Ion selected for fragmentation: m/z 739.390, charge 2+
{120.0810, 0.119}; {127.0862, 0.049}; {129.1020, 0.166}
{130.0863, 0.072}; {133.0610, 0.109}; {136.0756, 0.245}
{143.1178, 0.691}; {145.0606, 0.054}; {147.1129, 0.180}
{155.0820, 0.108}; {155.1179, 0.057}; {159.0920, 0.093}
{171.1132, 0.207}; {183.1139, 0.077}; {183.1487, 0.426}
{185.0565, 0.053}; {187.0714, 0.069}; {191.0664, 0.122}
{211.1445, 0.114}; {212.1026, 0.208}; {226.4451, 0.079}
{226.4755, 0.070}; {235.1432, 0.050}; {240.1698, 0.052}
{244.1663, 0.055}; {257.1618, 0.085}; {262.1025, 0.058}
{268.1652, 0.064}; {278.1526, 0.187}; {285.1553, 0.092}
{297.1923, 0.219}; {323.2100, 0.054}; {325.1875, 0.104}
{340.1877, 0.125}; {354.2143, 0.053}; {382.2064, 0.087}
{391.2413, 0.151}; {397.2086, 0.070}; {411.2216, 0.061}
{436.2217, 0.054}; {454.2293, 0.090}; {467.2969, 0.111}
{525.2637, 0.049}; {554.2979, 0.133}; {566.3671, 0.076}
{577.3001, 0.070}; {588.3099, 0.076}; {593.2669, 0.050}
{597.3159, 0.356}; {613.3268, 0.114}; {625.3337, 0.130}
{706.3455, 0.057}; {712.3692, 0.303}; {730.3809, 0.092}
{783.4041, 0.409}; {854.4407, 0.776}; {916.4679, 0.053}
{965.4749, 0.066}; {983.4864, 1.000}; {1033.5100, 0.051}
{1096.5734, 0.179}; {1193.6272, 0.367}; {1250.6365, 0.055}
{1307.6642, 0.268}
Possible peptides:
1. GIGGPIEAASAYLMK: 0.99
Modifications: none
Elemental formula: C66H108N16O20S
Theoretical neutral mass: 1476.7647 Da
Explained intensity: 78%
Cleavages seen: 13 of 14
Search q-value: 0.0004
Order taken from the database: G1-I2
Marked peaks:
- internal GP-CO, 127.0862
- y1-H2O, 129.1020
- y1-NH3, 130.0863
- imm(Y), 136.0756
- a2, 143.1178
- y1, 147.1129
- internal GP, 155.0820
- b2, 171.1132
- internal PI-CO, 183.1487
- internal PI, 211.1445
- internal GGP, 212.1026
- a4, 257.1618
- internal GPI, 268.1652
- y2, 278.1526
- b4, 285.1553
- internal IGGP, 325.1875
- internal PIE, 340.1877
- a5, 354.2143
- b5, 382.2064
- y3, 391.2413
- internal GPIE, 397.2086
- internal PIEA, 411.2216
- y4, 554.2979
- y11-H2O²⁺, 588.3099
- y11²⁺, 597.3159
- y5, 625.3337
- y6, 712.3692
- p-H2O²⁺, 730.3809
- y7, 783.4041
- y8, 854.4407
- y9-H2O, 965.4749
- y9, 983.4864
- y10, 1096.5734
- y11, 1193.6272
- y12, 1250.6365
- y13, 1307.6642

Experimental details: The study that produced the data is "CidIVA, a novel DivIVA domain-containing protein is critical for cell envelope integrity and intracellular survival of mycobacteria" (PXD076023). The study examines the function of DivIVA-domain proteins of Mycobacterium smegmatis, here the interaction partners of Msm5083 in lipid biogenesis. Anti-FLAG immunoprecipitates from a strain expressing 3XFLAG-tagged Msm5083 and from a control strain carrying the empty 3XFLAG vector, both grown 12 h, were compared in four biological replicates each. Recorded for this sample: organism: Mycobacterium smegmatis; material: cell lysate immunoprecipitate; treatment: anti-FLAG pull-down; time: 12 h growth. The proteins were cleaved with trypsin. The mass spectrometer used was orbitrap, with HCD as the fragmentation method.